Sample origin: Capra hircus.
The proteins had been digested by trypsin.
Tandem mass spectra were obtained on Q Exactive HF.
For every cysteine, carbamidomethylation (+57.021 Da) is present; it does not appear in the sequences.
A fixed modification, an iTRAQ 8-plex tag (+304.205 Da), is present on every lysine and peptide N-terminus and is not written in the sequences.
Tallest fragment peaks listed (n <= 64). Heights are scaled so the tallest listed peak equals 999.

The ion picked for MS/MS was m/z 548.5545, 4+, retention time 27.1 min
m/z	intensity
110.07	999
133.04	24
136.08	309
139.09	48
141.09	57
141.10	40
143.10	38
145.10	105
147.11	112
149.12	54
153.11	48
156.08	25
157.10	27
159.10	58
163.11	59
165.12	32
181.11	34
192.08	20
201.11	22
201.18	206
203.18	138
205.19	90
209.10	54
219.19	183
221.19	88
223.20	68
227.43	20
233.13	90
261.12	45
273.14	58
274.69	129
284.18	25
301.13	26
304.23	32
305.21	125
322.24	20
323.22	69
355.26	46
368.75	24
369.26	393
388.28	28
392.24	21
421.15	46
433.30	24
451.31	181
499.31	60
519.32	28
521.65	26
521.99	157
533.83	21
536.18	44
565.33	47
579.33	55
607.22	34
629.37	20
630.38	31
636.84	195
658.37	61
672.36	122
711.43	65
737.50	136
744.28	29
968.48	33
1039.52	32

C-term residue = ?
K (lysine).

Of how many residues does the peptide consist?
Peptide length = 10 residues.

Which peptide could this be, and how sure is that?
KPYCN(deam)AHYPK
Confidence in the match: 0.99

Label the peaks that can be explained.
451.31 y1; 274.69 y2(2+); 711.43 y3; 737.50 b1; 369.26 b1(2+); 499.31 b3(2+); 579.33 b4(2+); 636.84 b5(2+); 672.36 b6(2+); 433.30 y1-H2O; 181.11 internal AH-CO; 209.10 internal AH; 261.12 internal PY; 421.15 internal PYC; 110.07 immonium H; 133.04 immonium C(cam); 136.08 immonium Y; 305.21 intact tag